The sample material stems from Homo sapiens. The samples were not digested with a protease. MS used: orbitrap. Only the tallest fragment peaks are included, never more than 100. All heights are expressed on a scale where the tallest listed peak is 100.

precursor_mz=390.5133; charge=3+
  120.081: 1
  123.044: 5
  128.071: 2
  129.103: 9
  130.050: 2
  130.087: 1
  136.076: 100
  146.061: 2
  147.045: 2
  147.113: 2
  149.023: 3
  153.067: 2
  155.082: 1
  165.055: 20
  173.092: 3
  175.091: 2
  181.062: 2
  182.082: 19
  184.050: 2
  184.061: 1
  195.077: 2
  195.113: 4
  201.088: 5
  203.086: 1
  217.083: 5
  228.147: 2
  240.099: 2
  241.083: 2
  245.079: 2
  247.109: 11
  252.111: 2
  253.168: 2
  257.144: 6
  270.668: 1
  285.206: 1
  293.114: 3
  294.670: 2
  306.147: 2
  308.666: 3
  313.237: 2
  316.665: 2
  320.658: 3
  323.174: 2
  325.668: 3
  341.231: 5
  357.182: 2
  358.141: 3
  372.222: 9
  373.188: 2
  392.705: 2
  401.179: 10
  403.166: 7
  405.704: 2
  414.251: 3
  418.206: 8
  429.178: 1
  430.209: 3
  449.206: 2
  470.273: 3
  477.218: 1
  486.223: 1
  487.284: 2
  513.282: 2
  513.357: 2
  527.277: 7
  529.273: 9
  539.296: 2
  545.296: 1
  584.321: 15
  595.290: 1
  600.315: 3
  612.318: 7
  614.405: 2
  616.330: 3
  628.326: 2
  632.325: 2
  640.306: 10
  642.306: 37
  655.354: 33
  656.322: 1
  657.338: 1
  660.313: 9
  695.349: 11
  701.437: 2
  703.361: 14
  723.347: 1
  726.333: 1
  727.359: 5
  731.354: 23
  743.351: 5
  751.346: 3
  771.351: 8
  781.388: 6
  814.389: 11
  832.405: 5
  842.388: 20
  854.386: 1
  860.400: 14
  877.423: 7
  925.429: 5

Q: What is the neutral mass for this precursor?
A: Mass (neutral) 1168.518 Da, computed as (m/z − 1.00728) × 3.

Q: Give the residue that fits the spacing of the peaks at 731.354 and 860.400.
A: The interval measures 129.046 and matches glutamate (E), residue mass 129.043.

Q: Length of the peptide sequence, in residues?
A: 9 amino acid residues.

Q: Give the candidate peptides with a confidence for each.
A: DERKMAEQY [confident]

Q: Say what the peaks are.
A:
136.076 imm Y
173.092 internal AE-CO
175.091 internal MA-CO
182.082 y1
201.088 internal AE
203.086 internal MA
217.083 a2
245.079 b2
285.206 internal RK
293.114 y2-NH3
373.188 a3
401.179 b3
414.251 internal ERK
486.223 b8-NH3++
487.284 internal RKMA
529.273 b4
632.325 a5
642.306 b5-H2O
660.313 b5
703.361 a6
731.354 b6
751.346 y6-H2O
832.405 a7
842.388 b7-H2O
860.400 b7

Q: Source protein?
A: Myosin-11 (MYH11, P35749), residues 1860 to 1868.